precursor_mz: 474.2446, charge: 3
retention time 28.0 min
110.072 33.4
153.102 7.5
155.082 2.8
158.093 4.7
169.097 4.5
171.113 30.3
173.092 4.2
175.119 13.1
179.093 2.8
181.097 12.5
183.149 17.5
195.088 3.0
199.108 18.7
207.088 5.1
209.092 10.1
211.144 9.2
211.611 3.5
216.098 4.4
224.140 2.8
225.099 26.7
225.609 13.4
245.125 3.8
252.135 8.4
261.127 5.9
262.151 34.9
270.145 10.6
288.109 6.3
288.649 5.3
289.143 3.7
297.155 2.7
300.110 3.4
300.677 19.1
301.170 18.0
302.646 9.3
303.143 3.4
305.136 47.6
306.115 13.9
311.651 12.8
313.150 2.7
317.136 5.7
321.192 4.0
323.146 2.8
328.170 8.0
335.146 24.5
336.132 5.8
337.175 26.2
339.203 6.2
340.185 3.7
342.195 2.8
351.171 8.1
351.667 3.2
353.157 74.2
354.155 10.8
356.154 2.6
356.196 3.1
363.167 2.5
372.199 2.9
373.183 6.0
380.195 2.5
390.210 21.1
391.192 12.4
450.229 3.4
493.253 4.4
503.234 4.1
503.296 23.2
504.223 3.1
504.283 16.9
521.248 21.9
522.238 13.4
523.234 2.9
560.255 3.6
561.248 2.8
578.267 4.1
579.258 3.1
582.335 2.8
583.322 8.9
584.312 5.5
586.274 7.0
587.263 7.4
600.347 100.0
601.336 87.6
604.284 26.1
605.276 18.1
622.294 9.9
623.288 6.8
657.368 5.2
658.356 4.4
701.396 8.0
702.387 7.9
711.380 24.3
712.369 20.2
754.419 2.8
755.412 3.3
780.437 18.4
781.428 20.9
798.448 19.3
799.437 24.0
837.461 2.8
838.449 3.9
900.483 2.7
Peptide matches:
1) HSQPATPTPLQSR at M+1	70%
2) HSQPATPTPLQ[Deamidated]SR	20%
Protein match: PDZ and LIM domain protein 7 (PDLIM7, Q9NR12)
Residues: 246-258
Protein's organism: Homo sapiens
Peaks accounted for for the first candidate:
y1 +R 175.119
y2 +S 262.151
y3 +Q 390.210
y4 +L 503.296
y5 +P 600.347
y5^2+ 300.677
y6 +T 701.396
y7 +P 798.448
b2 +HS 225.099
b3 +Q 353.157
b4^2+ +P 225.609
b5 +A 521.248
b5^2+ 261.127
b6 +T 622.294
b6^2+ 311.651
y1-17 158.093
y2-17 245.125
y3-18 372.199
y3-17 373.183
y5-18 582.335
y5-17 583.322
y6-18^2+ 342.195
y7-18 780.437
y7-17 781.428
b2-18 207.088
b3-18 335.146
b3-17 336.132
b5-18 503.234
b5-17 504.223
b6-18 604.284
b6-18^2+ 302.646
b7-18^2+ 351.171
b7-17^2+ 351.667
a5 493.253
int AT-18 155.082
int PA 169.097
int TP-28 171.113
int AT 173.092
int TP-18 181.097
int PL-28 183.149
int TP 199.108
int PL 211.144
int SQ 216.098
int PAT-18 252.135
int PAT 270.145
int QPA 297.155
int SQP 313.150
int PLQ 339.203
Imm-H 110.072

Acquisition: Sample: Homo sapiens. Proteins were cut into peptides with trypsin. MS/MS fragmentation: HCD.